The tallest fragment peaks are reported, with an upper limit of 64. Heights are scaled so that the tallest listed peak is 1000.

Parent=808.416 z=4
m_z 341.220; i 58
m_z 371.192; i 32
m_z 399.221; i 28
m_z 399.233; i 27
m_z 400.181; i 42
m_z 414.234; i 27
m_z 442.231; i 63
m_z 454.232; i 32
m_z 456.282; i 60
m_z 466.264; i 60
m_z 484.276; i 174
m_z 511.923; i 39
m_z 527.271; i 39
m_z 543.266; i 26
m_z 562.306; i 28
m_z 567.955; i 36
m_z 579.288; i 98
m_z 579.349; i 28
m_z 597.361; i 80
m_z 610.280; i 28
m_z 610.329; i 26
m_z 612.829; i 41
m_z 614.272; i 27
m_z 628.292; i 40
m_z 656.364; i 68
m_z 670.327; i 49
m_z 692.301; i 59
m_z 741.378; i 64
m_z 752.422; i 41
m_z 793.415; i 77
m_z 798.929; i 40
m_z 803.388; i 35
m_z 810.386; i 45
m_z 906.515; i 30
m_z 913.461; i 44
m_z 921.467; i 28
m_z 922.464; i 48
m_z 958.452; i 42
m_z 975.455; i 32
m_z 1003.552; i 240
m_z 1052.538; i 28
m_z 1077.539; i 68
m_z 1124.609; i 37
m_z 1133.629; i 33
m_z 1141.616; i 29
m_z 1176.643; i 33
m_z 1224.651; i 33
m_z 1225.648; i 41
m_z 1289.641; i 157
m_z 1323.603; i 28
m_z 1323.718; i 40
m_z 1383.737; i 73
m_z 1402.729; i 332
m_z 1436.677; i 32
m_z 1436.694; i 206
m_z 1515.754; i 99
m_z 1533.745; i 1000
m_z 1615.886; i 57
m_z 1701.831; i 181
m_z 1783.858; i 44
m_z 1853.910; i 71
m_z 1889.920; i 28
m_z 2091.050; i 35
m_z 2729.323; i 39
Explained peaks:
y13+: 1533.745
y12+: 1436.694
y15+: 1701.831
b5+: 484.276
y29++: 1515.754
b6+: 597.361
b5-H2O+: 466.264
a5+: 456.282
int. GIIG: 341.220
y11++: 670.327
y7+: 913.461
b13-H2O+ isotope: 1225.648
b14-H2O+: 1323.718
y26-H2O+: 2729.323
y4+: 527.271
y13+++: 511.923
y15+++: 567.955
b13-H2O+: 1224.651
b4+: 371.192
b12+: 1141.616
y17+: 1889.920
b6-H2O+: 579.349
Likeliest peptide: EALGIIGDISTATVSTPAPPPVDDSWIQHSR
Confidence in the match: probable, 90%
Monoisotopic mass: 3229.6255 Da; From protein: Dynamin-3 (DNM3, Q9UQ16); Location: 737-767; Organism: Homo sapiens; Precursor neutral mass: 3229.635 Da; Residues the ladder does not order: E1-A2, L3-G4, G7-A12, T13-V14, S15-T16, P17-A18, P21-D24, S25-I27, Q28-R31

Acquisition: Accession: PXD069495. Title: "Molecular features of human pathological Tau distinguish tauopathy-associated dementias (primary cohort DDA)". Taxonomy: Homo sapiens. Recorded for this sample: material: cerebral cortex; clinical group: chronic traumatic encephalopathy; extract: sarkosyl-insoluble fraction. The sample was digested using trypsin. Acquisition instrument: timsTOF Pro.